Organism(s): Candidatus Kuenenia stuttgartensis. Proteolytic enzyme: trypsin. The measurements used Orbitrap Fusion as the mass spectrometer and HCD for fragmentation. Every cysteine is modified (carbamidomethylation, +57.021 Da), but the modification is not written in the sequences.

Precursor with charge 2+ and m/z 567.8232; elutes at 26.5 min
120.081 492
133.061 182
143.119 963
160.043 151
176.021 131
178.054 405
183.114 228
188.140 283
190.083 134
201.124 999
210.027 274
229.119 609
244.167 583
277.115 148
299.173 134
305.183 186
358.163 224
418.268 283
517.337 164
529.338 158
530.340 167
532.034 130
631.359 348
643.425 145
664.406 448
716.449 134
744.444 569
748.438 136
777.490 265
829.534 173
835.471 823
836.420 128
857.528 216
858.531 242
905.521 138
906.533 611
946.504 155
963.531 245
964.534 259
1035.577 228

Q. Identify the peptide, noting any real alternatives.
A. {"VEEIFVLASK": 0.99}

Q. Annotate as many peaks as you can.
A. {"imm(F)": 120.081, "a2": 201.124, "b2": 229.119, "y3": 305.183, "b3": 358.163, "y4": 418.268, "y5": 517.337, "y6": 664.406, "y7": 777.490, "y8": 906.533, "y9": 1035.577}

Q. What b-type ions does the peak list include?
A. b2 and b3.

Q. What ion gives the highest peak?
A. m/z 201.124 corresponds to a2, i.e. the first 2 residues (VE), charge 1+, minus CO.